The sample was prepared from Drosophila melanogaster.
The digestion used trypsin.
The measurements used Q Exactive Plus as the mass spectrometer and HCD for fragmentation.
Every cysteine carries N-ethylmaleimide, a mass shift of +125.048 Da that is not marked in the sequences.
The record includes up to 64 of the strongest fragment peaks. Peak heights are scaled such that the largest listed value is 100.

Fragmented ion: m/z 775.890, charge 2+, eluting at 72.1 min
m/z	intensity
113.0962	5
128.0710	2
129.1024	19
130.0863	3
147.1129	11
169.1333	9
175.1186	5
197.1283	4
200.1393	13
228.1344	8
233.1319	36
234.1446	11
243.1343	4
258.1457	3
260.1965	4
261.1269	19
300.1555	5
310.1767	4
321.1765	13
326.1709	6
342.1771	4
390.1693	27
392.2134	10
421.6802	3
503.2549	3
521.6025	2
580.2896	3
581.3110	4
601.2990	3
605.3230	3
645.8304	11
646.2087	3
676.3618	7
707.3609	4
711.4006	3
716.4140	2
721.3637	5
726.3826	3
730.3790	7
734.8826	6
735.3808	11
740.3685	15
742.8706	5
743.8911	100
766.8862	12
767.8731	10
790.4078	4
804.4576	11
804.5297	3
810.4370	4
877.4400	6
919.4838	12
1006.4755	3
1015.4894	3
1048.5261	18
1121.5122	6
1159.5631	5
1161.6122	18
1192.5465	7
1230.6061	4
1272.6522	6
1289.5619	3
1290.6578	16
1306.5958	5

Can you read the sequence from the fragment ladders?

The precursor at m/z 775.890, charge 2+, has a neutral mass of 1549.765 Da.

y series from the C-terminal end, starting value H2O + H+ (19.018):
y1 147.1129: +128.0951 = K
y2 234.1446: +87.0317 = S
y3 321.1765: +87.0319 = S
y4 392.2134: +71.0369 = A
y6 605.3230: +213.1096 = a gap that may be G + R, or N + V (this step gives no order)
y7 676.3618: +71.0388 = A
y8 804.4576: +128.0958 = K
y9 919.4838: +115.0262 = D
y10 1048.5261: +129.0423 = E
y11 1161.6122: +113.0861 = L/I
y12 1290.6578: +129.0456 = E
The whole peptide (MH+) lies 260.11 above the last y ion, matching a gap that may be L/I + M(+15.99), or P + Y (this step gives no order)

Reading the b ions from the N-terminus, with a proton (1.007) as the start:
b2 261.1269: +260.1196 = a gap that may be L/I + M(+15.99), or P + Y (this step gives no order)
b3 390.1693: +129.0424 = E
b4 503.2549: +113.0856 = L/I
b(n) 1159.5631: +656.3082 = an unassigned stretch
b(n) 1230.6061: +71.0430 = A
What is left from the last b ion to MH+ less water: 302.16 = an unassigned stretch

Combined: <260.1196>ELEDKA<213.1096>ASSK. These steps give only the mass of each gap. L stands for leucine or isoleucine, which have the same mass.

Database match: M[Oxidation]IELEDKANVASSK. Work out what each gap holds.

260.1196 Da is M[Oxidation]I, whose residues add up to 260.119.
213.1096 Da is NV, whose residues add up to 213.111.
Its calculated mass is 1549.766 Da, and the precursor gives 1549.765.

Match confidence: very high
Matched peaks:
prec-CH4SO^2	743.8911
a2	233.1319
b3	390.1693
y1-H2O	129.1024
b2	261.1269
y10	1048.5261
y11	1161.6122
y12	1290.6578
KA internal	200.1393
y3	321.1765
prec-H2O^2	766.8862
y9	919.4838
y2	234.1446
y1	147.1129
y12^2	645.8304
y8	804.4576
y4	392.2134
y7	676.3618
b3-CH4SO	326.1709
y12-H2O	1272.6522
b10	1159.5631
IE internal	243.1343
y11^2	581.3110
b11	1230.6061
b2-CH4SO	197.1283
y6	605.3230
y1-NH3	130.0863
VAS internal	258.1457
b4	503.2549
b10^2	580.2896